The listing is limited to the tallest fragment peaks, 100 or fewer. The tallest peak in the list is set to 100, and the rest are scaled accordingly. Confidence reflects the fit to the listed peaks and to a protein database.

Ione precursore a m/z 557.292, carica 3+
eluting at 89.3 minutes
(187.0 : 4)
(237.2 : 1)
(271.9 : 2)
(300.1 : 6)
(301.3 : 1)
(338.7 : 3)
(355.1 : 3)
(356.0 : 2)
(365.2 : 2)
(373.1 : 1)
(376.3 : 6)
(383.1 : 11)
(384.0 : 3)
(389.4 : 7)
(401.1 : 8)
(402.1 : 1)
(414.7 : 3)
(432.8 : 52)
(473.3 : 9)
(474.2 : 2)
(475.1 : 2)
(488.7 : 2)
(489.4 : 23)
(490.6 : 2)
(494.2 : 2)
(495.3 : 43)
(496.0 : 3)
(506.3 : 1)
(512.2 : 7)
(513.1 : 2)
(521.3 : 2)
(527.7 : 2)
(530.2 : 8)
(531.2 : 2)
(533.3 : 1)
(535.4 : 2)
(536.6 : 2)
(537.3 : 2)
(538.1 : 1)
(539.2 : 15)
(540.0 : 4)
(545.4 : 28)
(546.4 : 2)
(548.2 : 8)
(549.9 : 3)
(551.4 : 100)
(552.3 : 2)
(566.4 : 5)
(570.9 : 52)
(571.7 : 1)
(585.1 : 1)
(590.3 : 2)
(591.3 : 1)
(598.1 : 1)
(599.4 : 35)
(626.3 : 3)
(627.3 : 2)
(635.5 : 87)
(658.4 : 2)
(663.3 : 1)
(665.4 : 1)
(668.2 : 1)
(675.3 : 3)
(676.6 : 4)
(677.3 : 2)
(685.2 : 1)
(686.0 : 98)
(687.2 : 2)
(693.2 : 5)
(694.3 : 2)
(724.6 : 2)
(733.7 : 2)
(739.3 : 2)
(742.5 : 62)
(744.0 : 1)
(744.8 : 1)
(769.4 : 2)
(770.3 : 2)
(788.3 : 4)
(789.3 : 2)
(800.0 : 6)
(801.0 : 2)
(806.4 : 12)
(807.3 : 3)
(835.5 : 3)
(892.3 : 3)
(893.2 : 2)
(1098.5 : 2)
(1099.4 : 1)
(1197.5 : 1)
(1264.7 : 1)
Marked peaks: y1 +K(tmt) 376.3, y2 +Y 539.2, y4^2 +TH 389.4, y5^2 +S 432.8, y6^2 +L 489.4, y7^2 +Y 570.9, y8^2 +E 635.5, y9^2 +T 686.0, y10^2 +L 742.5, y10^3 495.3, y11^2 +D 800.0, b2 +AD 187.0, b3 +L 300.1, b4 +T 401.1, b5 +E 530.2, b6 +Y 693.2, b7 +L 806.4, b10^2 +STH 566.4, y8-H2O^2 626.3, b4-H2O 383.1, b5-H2O 512.2, b6-H2O 675.3, precursor-H2O^3 551.4, b4-H2O iso1 384.0, b4 iso1 402.1, b5-H2O iso1 513.1, b5 iso1 531.2, y2 iso1 540.0, b6 iso1 694.3, b7 iso1 807.3
Sequences that fit:
  ADLTEYLSTHYK(tmt) | almost certain
Modified residues: a TMT 6/10/11-plex tag on K12
Formula: C73[13C]4H117N16[15N]O24
Calculated mass: 1668.8562 Da
Share of listed intensity explained: 77%
Backbone bonds with an ion: 10 of 11
Protein match: Cytochrome b-c1 complex subunit 1, mitochondrial (UQCRC1, P31930)
Order not fixed by the main ion series: T9-H10

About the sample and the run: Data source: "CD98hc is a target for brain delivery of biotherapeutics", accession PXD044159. The origin of the sample is Homo sapiens. The peptides result from digestion with trypsin. MS2 spectra: CID, acquired on Orbitrap Fusion. Fragment m/z values are accurate only to about 0.5.